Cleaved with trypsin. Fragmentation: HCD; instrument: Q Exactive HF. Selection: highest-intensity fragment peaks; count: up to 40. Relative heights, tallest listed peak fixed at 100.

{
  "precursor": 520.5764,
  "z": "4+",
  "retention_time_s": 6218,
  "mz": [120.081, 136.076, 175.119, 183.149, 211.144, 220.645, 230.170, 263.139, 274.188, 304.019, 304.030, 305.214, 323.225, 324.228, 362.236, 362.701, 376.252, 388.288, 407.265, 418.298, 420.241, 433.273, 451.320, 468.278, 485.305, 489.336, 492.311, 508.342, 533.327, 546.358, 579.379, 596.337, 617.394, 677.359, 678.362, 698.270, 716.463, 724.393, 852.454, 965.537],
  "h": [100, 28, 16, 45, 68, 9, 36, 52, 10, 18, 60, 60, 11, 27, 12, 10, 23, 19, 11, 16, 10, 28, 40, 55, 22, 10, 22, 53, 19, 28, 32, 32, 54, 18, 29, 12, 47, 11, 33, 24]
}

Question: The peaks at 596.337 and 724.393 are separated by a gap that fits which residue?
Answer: The residue matching the gap of 128.056 is glutamine (Q), residue mass 128.059.

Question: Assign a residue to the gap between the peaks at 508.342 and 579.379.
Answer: The two peaks differ by 71.037; this matches alanine (A), residue mass 71.037.

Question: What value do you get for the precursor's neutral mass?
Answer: The value is 2078.276 Da, the product of (m/z − 1.00728) and 4.

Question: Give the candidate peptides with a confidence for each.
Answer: [TMTpro]-YQQAGLPLIVLAGK[TMTpro] (99%)

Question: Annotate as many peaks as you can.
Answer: 451.320 is y1 | 508.342 is y2 | 579.379 is y3 | 468.278 is b1 | 596.337 is b2 | 724.393 is b3 | 852.454 is b5 | 965.537 is b6 | 324.228 is int(LPL) | 136.076 is imm. Y | 305.214 is whole tag

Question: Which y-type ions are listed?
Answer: y1, y2 and y3.